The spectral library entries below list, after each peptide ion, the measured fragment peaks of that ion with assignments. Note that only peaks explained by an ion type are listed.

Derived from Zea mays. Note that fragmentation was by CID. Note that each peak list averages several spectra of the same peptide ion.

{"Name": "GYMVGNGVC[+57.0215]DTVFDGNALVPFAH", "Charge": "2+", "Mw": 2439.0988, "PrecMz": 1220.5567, "data": [[471.2303, 999, "y4"], [570.2972, 170, "y5"], [352.1295, 168, "b3"], [227.1100, 132, "y2"], [374.1797, 93, "y3"], [221.0890, 76, "b2"], [761.3309, 76, "b8-NH3"], [245.1275, 62, "int(PF)"], [1187.5720, 54, "y11"], [679.2771, 50, "b7"], [217.1293, 50, "int(PF-CO)"], [276.0609, 49, "int(C[+57.0215]D)"], [662.2535, 49, "b7-NH3"], [359.1004, 45, "int(C[+57.0215]DT-H2O)"], [661.2756, 43, "b7-H2O"], [377.1082, 42, "int(C[+57.0215]DT)"], [750.3526, 42, "a8"], [605.2275, 38, "b6-NH3"], [778.3460, 37, "b8"], [683.3695, 35, "y6"], [209.0976, 34, "y2-H2O"], [353.1278, 34, "b3 isotope"], [604.2603, 33, "b6-H2O"], [508.2191, 33, "b5"], [229.0906, 32, "int(GNG)"], [415.2295, 31, "int(VPFA)"], [622.2673, 27, "b6"], [320.1236, 26, "int(FDG)"], [247.1405, 25, "int(VF)"], [480.2236, 25, "a5"], [938.3789, 25, "b9"], [243.1021, 25, "int(GNA)"], [402.1793, 24, "int(MVGN)"], [453.2259, 24, "y4-H2O"], [995.4628, 23, "y19++"], [1040.5066, 23, "y10"]]}
P(correct): 99%

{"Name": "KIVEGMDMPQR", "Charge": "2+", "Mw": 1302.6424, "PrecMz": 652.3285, "data": [[1062.4564, 999, "y9"], [963.3911, 776, "y8"], [834.3462, 619, "y7"], [531.2626, 397, "y4"], [643.8084, 248, "precursor-NH3++"], [773.3768, 235, "b7"], [1175.5439, 231, "y10"], [646.2887, 176, "y5"], [400.2226, 147, "y3"], [777.3236, 139, "y6"], [643.3122, 111, "precursor-H2O++"], [341.2477, 106, "b3"], [658.3507, 92, "b6"], [904.4143, 84, "b8"]]}
P(correct): 99%

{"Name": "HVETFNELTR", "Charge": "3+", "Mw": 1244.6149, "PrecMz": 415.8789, "data": [[467.2294, 999, "b4"], [632.3361, 855, "y5"], [389.2542, 671, "y3"], [518.2950, 652, "y4"], [276.1688, 564, "y2"], [449.2171, 554, "b4-H2O"], [120.0826, 444, "immonium F"], [728.3457, 359, "b6"], [614.3010, 326, "b5"], [615.3130, 232, "y5-NH3"], [237.1387, 214, "b2"], [857.3938, 204, "b7"], [596.2878, 203, "b5-H2O"], [840.3499, 192, "b7-NH3"], [500.2909, 104, "y4-H2O"]]}
P(correct): 99%

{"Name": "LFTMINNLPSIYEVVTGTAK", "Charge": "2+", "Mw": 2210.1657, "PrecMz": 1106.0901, "data": [[947.4900, 999, "b8"], [1264.6620, 815, "y12"], [930.4623, 457, "b8-NH3"], [606.3228, 396, "b5"], [834.4068, 317, "b7"], [1097.5658, 271, "precursor-NH3++"], [967.4951, 237, "y9"], [477.2570, 214, "y5"], [720.3637, 214, "b6"], [576.3257, 211, "y6"], [817.3818, 211, "b7-NH3"], [362.2002, 195, "b3"], [578.3285, 139, "a5"], [929.4774, 132, "b8-H2O"], [1097.0687, 128, "precursor-H2O++"], [976.0005, 121, "y18++"], [816.4000, 117, "b7-H2O"], [675.3924, 117, "y7"], [804.4325, 110, "y8"], [475.2300, 110, "b4-H2O"], [376.2120, 102, "y4"], [919.4920, 98, "a8"], [588.3131, 84, "b5-H2O"], [1377.7419, 66, "y13"], [1167.6134, 65, "y11"]]}
P(correct): 99%